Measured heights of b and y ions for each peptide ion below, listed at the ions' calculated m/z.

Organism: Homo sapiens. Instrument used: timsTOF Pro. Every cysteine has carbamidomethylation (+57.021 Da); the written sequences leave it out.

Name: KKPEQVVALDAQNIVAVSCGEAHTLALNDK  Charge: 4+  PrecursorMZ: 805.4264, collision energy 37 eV
mz 257.197, height 0.787, ann b2
mz 355.713, height 0.518, ann b6^2
mz 376.183, height 0.634, ann y3
mz 440.766, height 0.622, ann b8^2
mz 489.267, height 0.360, ann y4
mz 497.308, height 0.640, ann b9^2
mz 560.304, height 0.585, ann y5
mz 584.801, height 0.665, ann y11^2
mz 654.370, height 0.433, ann b12^2
mz 664.817, height 0.646, ann y12^2
mz 673.388, height 0.408, ann y6
mz 708.333, height 0.494, ann y13^2
mz 710.420, height 0.542, ann b6
mz 711.391, height 0.750, ann b13^2
mz 757.867, height 0.311, ann y14^2
mz 767.933, height 0.720, ann b14^2
mz 774.436, height 0.542, ann y7
mz 793.386, height 0.866, ann y15^2
mz 809.488, height 0.488, ann b7
mz 817.467, height 0.854, ann b15^2
mz 842.920, height 0.677, ann y16^2
mz 880.525, height 0.348, ann b8
mz 899.462, height 0.659, ann y17^2
mz 911.495, height 0.354, ann y8
mz 956.483, height 0.762, ann y18^2
mz 993.609, height 0.305, ann b9
mz 1020.513, height 1.000, ann y19^2
mz 1108.636, height 0.427, ann b10
mz 1113.545, height 0.439, ann y21^2
mz 1168.596, height 0.354, ann y11
mz 1179.673, height 0.189, ann b11
mz 1205.605, height 0.451, ann y23^2
mz 1304.674, height 0.262, ann y25^2
mz 1307.732, height 0.421, ann b12
mz 1415.658, height 0.201, ann y13
mz 1514.727, height 0.427, ann y14
mz 1585.764, height 0.433, ann y15

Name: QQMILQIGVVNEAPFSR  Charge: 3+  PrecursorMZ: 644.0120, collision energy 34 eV
mz 501.249, height 0.610, ann b4
mz 506.272, height 0.754, ann y4
mz 577.309, height 0.438, ann y5
mz 614.333, height 0.062, ann b5
mz 706.352, height 0.178, ann y6
mz 742.392, height 1.000, ann b6
mz 820.395, height 0.555, ann y7
mz 855.476, height 0.836, ann b7
mz 912.497, height 0.487, ann b8
mz 919.463, height 0.363, ann y8
mz 1075.553, height 0.911, ann y10

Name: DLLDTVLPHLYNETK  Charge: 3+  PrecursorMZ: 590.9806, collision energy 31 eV
mz 452.730, height 1.000, ann y7^2
mz 491.246, height 0.667, ann y4
mz 501.256, height 0.571, ann y8^2
mz 654.309, height 0.508, ann y5
mz 657.856, height 0.651, ann y11^2
mz 715.370, height 0.690, ann y12^2
mz 767.393, height 0.548, ann y6
mz 771.912, height 0.833, ann y13^2
mz 904.452, height 0.722, ann y7
mz 1001.505, height 0.627, ann y8
mz 1114.589, height 0.468, ann y9
mz 1213.658, height 0.667, ann y10